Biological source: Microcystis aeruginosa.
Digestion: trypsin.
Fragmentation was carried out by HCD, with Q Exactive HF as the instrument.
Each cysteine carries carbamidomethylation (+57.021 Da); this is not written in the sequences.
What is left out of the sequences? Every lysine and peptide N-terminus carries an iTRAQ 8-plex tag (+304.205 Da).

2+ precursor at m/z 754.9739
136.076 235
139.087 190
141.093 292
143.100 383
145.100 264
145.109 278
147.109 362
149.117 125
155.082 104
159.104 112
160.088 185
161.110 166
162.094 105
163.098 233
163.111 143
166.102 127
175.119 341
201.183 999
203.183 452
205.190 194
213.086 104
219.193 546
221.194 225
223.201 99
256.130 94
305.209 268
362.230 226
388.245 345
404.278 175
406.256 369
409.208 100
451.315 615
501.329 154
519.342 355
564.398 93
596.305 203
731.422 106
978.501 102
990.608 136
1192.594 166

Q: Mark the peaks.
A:
451.315  y1
564.398  y2
990.608  y6
406.256  b1
519.342  b2
731.422  b4
501.329  b2-H2O
305.209  whole tag

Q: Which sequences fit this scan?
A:
#1 TLPDLTLK (prob. 0.99)

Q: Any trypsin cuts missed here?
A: There are none.

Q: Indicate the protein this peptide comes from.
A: DUF4335 domain-containing protein (MAE_40590, B0JR12), residues 140 to 147.